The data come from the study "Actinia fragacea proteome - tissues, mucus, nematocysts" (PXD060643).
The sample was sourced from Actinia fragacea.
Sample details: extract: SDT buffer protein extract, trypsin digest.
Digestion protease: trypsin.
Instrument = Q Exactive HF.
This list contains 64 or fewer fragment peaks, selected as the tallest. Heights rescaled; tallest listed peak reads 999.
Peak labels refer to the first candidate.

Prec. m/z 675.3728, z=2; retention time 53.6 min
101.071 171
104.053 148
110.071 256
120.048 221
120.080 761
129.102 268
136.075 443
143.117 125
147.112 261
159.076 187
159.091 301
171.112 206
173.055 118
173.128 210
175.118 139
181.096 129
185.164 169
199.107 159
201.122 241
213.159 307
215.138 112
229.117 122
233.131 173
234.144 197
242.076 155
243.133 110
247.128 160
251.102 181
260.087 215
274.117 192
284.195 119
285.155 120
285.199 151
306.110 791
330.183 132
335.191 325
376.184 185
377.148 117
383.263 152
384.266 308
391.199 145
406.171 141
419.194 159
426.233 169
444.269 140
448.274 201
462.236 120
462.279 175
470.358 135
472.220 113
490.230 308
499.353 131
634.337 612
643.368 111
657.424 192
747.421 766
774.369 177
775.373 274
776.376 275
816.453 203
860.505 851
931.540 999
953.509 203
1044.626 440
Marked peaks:
| m/z | ion |
|---|---|
| 147.112 | y1 +K |
| 234.144 | y2 +S |
| 335.191 | y3 +T |
| 448.274 | y4 +I |
| 634.337 | y6 +GE |
| 747.421 | y7 +L |
| 860.505 | y8 +I |
| 931.540 | y9 +A |
| 1044.626 | y10 +I |
| 159.076 | b2 +TG |
| 306.110 | b3 +M(ox) |
| 419.194 | b4 +I |
| 490.230 | b5 +A |
| 129.102 | y1-H2O |
| 426.233 | b5-CH4SO |
| 472.220 | b5-H2O |
| 391.199 | a4 |
| 462.236 | a5 |
| 643.368 | prec-CH4SO^2 |
| 143.117 | internal-LG-CO |
| 171.112 | internal-LG |
| 215.138 | internal-IT |
| 243.133 | internal-EI |
| 284.195 | internal-ILG |
| 104.053 | immonium M |
Matches: {"TGM(ox)IAILGEITSK": "99%"}
Mods: oxidation on M3
Precursor error: +2.8 ppm
Backbone bonds with an ion: 10 of 12
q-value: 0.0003
Measured neutral mass: 1348.731 Da